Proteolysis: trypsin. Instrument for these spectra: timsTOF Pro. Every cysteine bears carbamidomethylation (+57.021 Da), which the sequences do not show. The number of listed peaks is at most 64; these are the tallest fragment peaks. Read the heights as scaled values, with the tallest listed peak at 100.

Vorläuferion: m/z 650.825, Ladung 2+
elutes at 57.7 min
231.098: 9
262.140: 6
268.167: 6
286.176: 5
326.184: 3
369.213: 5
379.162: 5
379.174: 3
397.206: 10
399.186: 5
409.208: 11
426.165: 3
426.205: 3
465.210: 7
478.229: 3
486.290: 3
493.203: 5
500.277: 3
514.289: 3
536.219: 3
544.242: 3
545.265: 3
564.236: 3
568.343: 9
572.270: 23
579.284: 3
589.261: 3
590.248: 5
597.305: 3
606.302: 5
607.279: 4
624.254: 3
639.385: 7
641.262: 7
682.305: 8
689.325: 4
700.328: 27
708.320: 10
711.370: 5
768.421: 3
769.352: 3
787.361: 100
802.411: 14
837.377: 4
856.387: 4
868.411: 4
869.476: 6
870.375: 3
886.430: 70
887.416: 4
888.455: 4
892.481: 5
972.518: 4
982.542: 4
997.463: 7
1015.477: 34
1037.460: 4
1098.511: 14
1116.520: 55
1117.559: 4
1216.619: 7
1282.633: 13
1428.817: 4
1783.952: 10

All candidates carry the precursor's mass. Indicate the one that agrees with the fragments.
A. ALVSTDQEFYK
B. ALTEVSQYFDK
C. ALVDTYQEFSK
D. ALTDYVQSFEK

ALTEVSQYFDK, choice B. In terms of matched b and y ions, the counts are 1 for A, 10 for B, 2 for C and 3 for D.

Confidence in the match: firm, 99%
Fragment assignments: int TE 231.098, y2+ 262.140, b3-H2O+ 268.167, b3+ 286.176, int SQY 379.162, b4-H2O+ 397.206, y3+ 409.208, int YFD 426.165, int VSQY 478.229, a5+ 486.290, b5+ 514.289, y4+ 572.270, y10-H2O++ 606.302, y5+ 700.328, b7-H2O+ 711.370, y6-H2O+ 769.352, y6+ 787.361, y7-H2O+ 868.411, y7+ 886.430, y8-H2O+ 997.463, y8+ 1015.477, y9-H2O+ 1098.511, y9+ 1116.520